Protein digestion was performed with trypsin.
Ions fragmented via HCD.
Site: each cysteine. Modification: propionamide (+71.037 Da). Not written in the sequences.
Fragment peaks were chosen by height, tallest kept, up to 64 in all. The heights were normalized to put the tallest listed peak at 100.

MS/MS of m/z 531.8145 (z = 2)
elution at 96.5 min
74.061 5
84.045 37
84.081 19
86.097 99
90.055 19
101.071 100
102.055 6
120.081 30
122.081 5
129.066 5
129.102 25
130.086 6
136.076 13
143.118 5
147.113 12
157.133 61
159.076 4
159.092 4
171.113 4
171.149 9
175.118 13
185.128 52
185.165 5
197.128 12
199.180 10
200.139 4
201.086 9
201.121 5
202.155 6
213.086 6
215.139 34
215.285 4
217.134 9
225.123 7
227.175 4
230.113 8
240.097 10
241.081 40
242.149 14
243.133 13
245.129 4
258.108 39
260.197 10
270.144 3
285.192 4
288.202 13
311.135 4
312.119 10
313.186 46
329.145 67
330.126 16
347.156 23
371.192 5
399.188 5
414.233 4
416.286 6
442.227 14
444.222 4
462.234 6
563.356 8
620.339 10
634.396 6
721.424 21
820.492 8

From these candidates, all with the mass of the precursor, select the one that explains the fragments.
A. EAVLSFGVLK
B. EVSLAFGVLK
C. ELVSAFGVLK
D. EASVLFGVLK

Answer: C
The matched b and y ions number 5 for A, 5 for B, 8 for C and 5 for D.

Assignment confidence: very high, 99%
Matched peaks:
  84.045 Imm-E-H2O
  84.081 Imm-K-NH3
  86.097 Imm-L/I
  102.055 a1
  120.081 Imm-F
  129.102 y1-H2O
  130.086 y1-NH3
  147.113 y1
  215.139 a2
  225.123 b2-H2O
  243.133 b2
  260.197 y2
  416.286 y4
  563.356 y5
  634.396 y6
  721.424 y7
  820.492 y8